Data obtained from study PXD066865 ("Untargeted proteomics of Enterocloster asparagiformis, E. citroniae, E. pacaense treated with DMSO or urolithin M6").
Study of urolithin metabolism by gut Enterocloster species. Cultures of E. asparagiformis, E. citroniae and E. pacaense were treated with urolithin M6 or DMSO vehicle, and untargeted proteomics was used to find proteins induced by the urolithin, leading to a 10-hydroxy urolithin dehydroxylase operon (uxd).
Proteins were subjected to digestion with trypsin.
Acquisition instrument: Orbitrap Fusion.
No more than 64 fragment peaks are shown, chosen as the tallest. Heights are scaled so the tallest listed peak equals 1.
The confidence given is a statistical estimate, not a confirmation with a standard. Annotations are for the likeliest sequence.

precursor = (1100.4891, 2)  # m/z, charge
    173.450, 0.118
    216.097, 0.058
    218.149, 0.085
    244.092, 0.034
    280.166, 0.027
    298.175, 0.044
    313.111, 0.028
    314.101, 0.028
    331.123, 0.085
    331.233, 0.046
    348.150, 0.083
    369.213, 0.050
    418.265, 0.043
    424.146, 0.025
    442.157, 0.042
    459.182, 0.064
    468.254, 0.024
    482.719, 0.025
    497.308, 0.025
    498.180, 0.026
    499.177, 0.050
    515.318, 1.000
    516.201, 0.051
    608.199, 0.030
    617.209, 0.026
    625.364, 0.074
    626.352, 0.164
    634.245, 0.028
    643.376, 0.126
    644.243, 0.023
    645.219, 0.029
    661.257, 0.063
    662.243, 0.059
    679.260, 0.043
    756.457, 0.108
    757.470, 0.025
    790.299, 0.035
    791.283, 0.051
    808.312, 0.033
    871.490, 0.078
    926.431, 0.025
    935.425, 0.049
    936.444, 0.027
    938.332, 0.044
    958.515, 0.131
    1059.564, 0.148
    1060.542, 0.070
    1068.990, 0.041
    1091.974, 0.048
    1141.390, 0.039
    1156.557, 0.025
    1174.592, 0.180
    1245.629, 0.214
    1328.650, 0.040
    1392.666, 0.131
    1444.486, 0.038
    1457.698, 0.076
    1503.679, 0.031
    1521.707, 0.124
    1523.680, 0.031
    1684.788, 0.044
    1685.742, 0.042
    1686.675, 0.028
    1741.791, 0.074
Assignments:
218.149 → y2
331.233 → y3
418.265 → y4
515.318 → y5
643.376 → y6
756.457 → y7
871.490 → y8
958.515 → y9
1059.564 → y10
1174.592 → y11
1245.629 → y12
1392.666 → y13
1521.707 → y14
1741.791 → y16
935.425 → y17++
216.097 → b2
331.123 → b3
459.182 → b4
516.201 → b5
679.260 → b6
808.312 → b7
497.308 → y5-H2O
625.364 → y6-H2O
626.352 → y6-NH3
1457.698 → y14-CH4SO
1503.679 → y14-H2O
926.431 → y17-H2O++
313.111 → b3-H2O
314.101 → b3-NH3
442.157 → b4-NH3
499.177 → b5-NH3
661.257 → b6-H2O
662.243 → b6-NH3
790.299 → b7-H2O
791.283 → b7-NH3
1091.974 → prec-NH3++
244.092 → int DQ
280.166 → int PSL-H2O
298.175 → int PSL
369.213 → int PSLA
Possible identities:
  TNDQGYEM(+15.99)ADTSDIQPSLAK (firm, 99%)
Modified residues: oxidation on M8 | Theoretical neutral mass: 2198.9638 Da | Precursor mass error: -0.1 ppm | Backbone bonds with an ion: 17 of 19 | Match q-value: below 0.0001 | Protein match: ABC transporter, substrate-binding protein, family 5 (CLOSTASPAR_00787, C0CUY6) | Position in protein: 106-125 | Protein's organism: [Clostridium] asparagiforme | Observed mass: 2198.964 Da | Stretches of unproven order: T1-N2, A19-K20